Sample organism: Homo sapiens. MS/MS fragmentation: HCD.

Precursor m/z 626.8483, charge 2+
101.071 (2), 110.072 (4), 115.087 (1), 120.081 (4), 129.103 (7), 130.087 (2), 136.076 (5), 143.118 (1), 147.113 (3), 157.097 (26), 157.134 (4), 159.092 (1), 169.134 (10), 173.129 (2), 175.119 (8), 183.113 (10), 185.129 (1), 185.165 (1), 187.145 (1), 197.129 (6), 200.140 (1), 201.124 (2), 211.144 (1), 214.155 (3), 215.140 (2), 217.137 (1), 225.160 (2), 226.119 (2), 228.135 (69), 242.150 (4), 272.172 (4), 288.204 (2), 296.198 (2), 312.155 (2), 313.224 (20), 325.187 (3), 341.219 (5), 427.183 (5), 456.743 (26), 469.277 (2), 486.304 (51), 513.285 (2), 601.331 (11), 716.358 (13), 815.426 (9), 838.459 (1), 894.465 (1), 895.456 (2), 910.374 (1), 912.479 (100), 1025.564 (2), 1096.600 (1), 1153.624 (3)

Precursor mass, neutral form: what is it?
In daltons, 1251.682, from (m/z − 1.00728) × 2.

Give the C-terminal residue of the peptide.
Arginine [R].

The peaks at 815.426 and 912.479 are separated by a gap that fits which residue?
The observed gap, 97.053, agrees with the residue mass of proline (P), 97.053.

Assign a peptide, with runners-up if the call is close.
1. VGALPVDDPTLR: 99%

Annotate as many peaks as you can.
- 129.103: a2
- 157.097: b2
- 157.134: AL-CO internal
- 169.134: PV-CO internal
- 175.119: y1
- 185.129: AL internal
- 187.145: TL-CO internal
- 197.129: PV internal
- 200.140: a3
- 211.144: LP internal
- 215.140: TL internal
- 228.135: b3
- 242.150: GAL internal
- 288.204: y2
- 312.155: PVD internal
- 313.224: a4
- 341.219: b4
- 427.183: PVDD internal
- 456.743: y8++
- 469.277: y4-NH3
- 486.304: y4
- 513.285: y9++
- 601.331: y5
- 716.358: y6
- 815.426: y7
- 894.465: y8-H2O
- 895.456: y8-NH3
- 912.479: y8
- 1025.564: y9
- 1096.600: y10
- 1153.624: y11

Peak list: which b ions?
b2, b3 and b4.

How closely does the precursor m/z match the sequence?
The error is -0.2 ppm relative to the theoretical m/z of 626.8484.

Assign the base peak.
At m/z 912.479 the ion is y8, which denotes the last 8 residues (PVDDPTLR), charge 1+.

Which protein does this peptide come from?
N-acetyltransferase 8B (NAT8B, Q9UHF3), residues 122 to 133; the same sequence is also encoded elsewhere (other genes: 1).